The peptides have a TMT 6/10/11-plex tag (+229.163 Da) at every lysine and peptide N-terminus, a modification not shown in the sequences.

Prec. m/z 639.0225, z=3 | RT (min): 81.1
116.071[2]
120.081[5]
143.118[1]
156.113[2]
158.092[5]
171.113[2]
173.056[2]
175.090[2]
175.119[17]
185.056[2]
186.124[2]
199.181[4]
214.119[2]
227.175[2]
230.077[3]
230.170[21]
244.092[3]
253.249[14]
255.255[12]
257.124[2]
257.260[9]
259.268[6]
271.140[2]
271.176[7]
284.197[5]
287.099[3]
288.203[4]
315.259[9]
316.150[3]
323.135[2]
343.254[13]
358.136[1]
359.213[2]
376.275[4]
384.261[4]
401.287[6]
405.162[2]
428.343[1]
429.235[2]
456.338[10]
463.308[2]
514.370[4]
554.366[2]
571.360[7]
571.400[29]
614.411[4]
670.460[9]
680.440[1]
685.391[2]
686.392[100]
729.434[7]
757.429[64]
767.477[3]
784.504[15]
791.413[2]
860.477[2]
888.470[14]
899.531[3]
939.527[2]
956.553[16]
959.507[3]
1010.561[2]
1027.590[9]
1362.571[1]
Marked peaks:
175.119 → y1 +R
288.203 → y2 +L
401.287 → y3 +L
514.370 → y4 +L
670.460 → y6 +VG
784.504 → y7 +N
899.531 → y8 +D
956.553 → y9 +G
1027.590 → y10 +A
343.254 → b1 +I
456.338 → b2 +L
571.360 → b3 +D
686.392 → b4 +D
757.429 → b5 +A
888.470 → b6 +M
959.507 → b7 +A
158.092 → y1-NH3
271.176 → y2-NH3
384.261 → y3-NH3
554.366 → y5-NH3
767.477 → y7-NH3
939.527 → y9-NH3
1010.561 → y10-NH3
315.259 → a1
428.343 → a2
729.434 → a5
860.477 → a6
143.118 → int. GL-CO
171.113 → int. GL
173.056 → int. GD
186.124 → int. NV-CO
199.181 → int. LL-CO
214.119 → int. NV
227.175 → int. LL
230.077 → int. DN
244.092 → int. AGD
271.140 → int. NVG
284.197 → int. GLL
287.099 → int. GDN
358.136 → int. AGDN
230.170 → tag ion
Candidate peptides: {"ILDDAMAGDNVGLLLR": 0.99}
Mods: only the fixed ones
Error: +0.5 ppm
Matched intensity: 78%
Bonds covered: 14 of 15
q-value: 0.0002
Neutral mass: 1914.046 Da

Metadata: Origin (species): Lathyrus oleraceus subsp. oleraceus. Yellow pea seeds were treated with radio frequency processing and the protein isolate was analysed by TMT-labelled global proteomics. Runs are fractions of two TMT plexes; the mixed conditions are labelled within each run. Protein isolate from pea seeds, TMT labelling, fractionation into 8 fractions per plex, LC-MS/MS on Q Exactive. Sample details: material: seed protein isolate. Proteolysis was carried out with trypsin. The spectra were recorded on Q Exactive.